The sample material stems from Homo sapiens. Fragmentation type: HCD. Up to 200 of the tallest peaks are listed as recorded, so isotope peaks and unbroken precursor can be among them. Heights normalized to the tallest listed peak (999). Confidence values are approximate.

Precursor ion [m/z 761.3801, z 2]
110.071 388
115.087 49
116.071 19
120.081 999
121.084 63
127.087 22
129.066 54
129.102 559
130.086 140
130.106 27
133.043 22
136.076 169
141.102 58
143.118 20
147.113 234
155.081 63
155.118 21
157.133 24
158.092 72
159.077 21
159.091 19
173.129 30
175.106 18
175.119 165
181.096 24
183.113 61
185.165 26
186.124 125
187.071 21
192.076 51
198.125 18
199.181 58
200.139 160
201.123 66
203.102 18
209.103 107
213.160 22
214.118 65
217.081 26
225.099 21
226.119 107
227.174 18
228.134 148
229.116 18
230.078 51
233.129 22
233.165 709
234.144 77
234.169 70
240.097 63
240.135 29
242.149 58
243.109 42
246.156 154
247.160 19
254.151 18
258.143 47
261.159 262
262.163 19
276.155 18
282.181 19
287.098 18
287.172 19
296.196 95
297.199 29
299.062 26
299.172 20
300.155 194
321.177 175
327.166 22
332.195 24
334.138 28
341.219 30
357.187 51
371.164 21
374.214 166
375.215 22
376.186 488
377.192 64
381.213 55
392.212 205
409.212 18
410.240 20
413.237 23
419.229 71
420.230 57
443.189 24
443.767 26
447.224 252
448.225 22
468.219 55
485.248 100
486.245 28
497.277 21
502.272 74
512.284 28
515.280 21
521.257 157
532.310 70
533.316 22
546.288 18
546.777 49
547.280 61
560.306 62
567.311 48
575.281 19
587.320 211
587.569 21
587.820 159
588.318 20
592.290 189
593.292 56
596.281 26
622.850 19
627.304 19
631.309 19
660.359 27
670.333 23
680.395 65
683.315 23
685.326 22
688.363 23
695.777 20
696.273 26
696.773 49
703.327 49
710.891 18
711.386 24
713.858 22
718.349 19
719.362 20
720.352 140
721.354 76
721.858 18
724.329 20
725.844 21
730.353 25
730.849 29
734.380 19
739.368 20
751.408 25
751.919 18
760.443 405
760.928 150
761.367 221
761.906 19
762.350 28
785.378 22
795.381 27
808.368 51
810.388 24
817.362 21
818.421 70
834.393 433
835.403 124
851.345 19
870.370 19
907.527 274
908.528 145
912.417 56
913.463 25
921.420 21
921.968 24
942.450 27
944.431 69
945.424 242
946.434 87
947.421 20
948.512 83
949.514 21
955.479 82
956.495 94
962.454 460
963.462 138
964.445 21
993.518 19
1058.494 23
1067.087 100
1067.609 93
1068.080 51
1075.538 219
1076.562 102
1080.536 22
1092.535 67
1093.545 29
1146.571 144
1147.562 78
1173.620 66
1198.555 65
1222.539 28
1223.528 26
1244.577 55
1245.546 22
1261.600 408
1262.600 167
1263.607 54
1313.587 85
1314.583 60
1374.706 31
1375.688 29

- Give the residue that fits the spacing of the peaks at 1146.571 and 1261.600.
  The difference is 115.029, which corresponds to aspartate (D), residue mass 115.027.

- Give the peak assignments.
  F immonium at 120.081, F immonium M+1 at 121.084, y1-H2O at 129.102, y1-NH3 at 130.086, y1-H2O M+1 at 130.106, y1 at 147.113, int. AS at 159.077, int. DA at 187.071, int. LD-CO at 201.123, int. LD at 229.116, a2 at 233.165, y2 at 234.144, a2 M+1 at 234.169, int. LQ at 242.149, int. QN at 243.109, b2 at 261.159, b2 M+1 at 262.163, int. LDA at 300.155, y3 at 321.177, int. QNQ at 371.164, b3 at 376.186, b3 M+1 at 377.192, y4 at 392.212, int. LDAL at 413.237, a4 at 419.229, int. NQAE at 443.189, b4 at 447.224, b4 M+1 at 448.225, y5 at 521.257, a5 at 532.310, a5 M+1 at 533.316, b5 at 560.306, y6 at 592.290, y6 M+1 at 593.292, y12 2+ at 631.309, b6 at 688.363, y7-NH3 at 703.327, y7 at 720.352, y7 M+1 at 721.354, b7-NH3 at 785.378, y8-NH3 at 817.362, y8 at 834.393, y8 M+1 at 835.403, y9-NH3 at 945.424, y9-NH3 M+1 at 946.434, y9 at 962.454, y9 M+1 at 963.462, y10 at 1075.538, y11 at 1146.571, y12-NH3 at 1244.577, y12 at 1261.600, y12 M+1 at 1262.600, y12 M+2 at 1263.607

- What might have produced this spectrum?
  FLDALQNQAEASSK (0.99)